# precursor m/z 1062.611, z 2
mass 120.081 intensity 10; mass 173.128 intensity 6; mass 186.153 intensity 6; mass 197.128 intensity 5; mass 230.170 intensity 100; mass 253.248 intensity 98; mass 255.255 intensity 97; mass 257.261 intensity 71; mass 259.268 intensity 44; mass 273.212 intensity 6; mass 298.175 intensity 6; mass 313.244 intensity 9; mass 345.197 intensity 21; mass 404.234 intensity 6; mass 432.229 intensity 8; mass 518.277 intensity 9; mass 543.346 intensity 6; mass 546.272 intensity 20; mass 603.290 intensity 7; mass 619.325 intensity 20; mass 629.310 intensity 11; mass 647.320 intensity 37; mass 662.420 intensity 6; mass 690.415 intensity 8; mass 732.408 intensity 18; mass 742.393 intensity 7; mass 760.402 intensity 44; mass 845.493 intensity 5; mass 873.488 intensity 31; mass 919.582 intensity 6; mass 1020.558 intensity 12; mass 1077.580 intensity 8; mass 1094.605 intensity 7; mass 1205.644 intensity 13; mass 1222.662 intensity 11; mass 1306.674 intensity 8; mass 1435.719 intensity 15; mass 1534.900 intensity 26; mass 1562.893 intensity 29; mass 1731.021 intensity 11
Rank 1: (tmt)-DSNTLLFGQK(tmt)PVTVF
Probability: 0.99
Monoisotopic mass: 2123.2032 Da; Explained intensity: 53%; Bond coverage: 10 of 14; Observed mass: 2123.207 Da
Peak identities: 120.081: imm. F, 230.170: intact tag, 298.175: PVT internal, 345.197: b1, 404.234: a2, 432.229: b2, 518.277: a3, 543.346: GQK(tmt) internal, 546.272: b3, 619.325: a4, 629.310: b4-H2O, 647.320: b4, 690.415: FGQK(tmt) internal, 732.408: a5, 742.393: b5-H2O, 760.402: b5, 845.493: a6, 873.488: b6, 919.582: y6, 1020.558: b7, 1077.580: b8, 1205.644: b9, 1534.900: a10, 1562.893: b10

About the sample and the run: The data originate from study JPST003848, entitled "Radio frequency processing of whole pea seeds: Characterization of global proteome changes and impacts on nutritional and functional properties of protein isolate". The sample was obtained from Lathyrus oleraceus subsp. oleraceus. The sample: material: seed protein isolate. Peptides were generated by digestion with trypsin. Which instrument? Q Exactive.